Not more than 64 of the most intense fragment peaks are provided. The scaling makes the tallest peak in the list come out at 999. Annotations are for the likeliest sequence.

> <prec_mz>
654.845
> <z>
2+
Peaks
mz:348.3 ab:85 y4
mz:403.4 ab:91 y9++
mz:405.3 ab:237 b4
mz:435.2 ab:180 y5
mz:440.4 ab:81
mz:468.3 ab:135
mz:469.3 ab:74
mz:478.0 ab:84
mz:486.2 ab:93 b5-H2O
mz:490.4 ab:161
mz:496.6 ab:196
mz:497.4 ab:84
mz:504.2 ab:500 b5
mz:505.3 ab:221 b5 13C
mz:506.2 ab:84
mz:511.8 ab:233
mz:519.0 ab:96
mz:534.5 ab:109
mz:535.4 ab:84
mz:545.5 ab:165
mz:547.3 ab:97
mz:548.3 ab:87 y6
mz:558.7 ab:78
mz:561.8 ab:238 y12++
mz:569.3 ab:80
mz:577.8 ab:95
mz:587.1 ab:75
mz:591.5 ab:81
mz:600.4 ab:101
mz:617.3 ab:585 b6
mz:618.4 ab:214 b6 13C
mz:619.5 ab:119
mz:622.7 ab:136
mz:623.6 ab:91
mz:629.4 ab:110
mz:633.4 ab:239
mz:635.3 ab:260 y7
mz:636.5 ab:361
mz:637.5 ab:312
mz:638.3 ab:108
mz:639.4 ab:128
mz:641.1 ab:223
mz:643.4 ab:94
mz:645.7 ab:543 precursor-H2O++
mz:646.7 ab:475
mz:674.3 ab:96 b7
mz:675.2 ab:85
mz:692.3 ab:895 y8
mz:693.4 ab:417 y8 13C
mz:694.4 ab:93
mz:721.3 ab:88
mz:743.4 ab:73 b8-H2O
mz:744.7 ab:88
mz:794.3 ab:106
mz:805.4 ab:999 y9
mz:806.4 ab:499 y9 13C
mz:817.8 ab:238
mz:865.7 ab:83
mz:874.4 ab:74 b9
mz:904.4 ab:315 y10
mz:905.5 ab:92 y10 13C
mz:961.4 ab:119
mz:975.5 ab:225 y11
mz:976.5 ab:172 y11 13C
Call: VSM[+15.9949]AVIGSISGSGK (firm, 99%)
Calculated mass: 1307.6755 Da | Matched intensity: 57% | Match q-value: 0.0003 | Protein's organism: Ceratopteris richardii | Observed mass: 1307.675 Da

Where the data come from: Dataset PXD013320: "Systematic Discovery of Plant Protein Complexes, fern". Derived from Ceratopteris richardii. The digest was prepared with trypsin. Instrument used: Orbitrap Fusion. Fragment tolerance: 0.5 m/z.